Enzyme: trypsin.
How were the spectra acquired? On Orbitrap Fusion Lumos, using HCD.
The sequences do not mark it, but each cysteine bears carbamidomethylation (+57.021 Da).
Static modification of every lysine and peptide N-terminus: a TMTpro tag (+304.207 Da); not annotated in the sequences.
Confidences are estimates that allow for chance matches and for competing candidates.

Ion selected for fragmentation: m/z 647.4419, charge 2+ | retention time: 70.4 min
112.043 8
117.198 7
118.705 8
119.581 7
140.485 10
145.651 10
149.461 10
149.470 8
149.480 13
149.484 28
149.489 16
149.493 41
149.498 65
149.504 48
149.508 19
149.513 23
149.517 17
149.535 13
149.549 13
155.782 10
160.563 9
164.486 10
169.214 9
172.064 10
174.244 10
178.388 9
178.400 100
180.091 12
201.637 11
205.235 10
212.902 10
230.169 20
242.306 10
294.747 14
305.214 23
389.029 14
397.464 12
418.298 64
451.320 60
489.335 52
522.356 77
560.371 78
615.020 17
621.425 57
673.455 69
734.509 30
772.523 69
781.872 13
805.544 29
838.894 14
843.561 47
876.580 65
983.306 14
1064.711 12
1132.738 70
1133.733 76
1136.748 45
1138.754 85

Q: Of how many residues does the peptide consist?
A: A total of 7 residues.

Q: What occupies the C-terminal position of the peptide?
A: Lysine [K].

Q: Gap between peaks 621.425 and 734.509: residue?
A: Delta = 113.084; match: leucine or isoleucine (L/I) (residue mass 113.084).

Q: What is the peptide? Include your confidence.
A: LAAIVAK
Chance of being right: 0.99
Competing matches: none

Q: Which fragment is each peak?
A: 305.21 (cleaved tag), 418.30 (b1), 451.32 (y1), 489.34 (b2), 522.36 (y2), 560.37 (b3), 621.43 (y3), 673.46 (b4), 734.51 (y4), 772.52 (b5), 805.54 (y5), 843.56 (b6), 876.58 (y6)

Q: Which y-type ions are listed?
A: y1, y2, y3, y4, y5 and y6.

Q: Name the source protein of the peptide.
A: Large ribosomal subunit protein uL13 (RPL13A, P40429), residues 19 to 25.

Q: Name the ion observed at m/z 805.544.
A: That peak, m/z 805.544, is y5: the last 5 residues (AIVAK), charge 1+.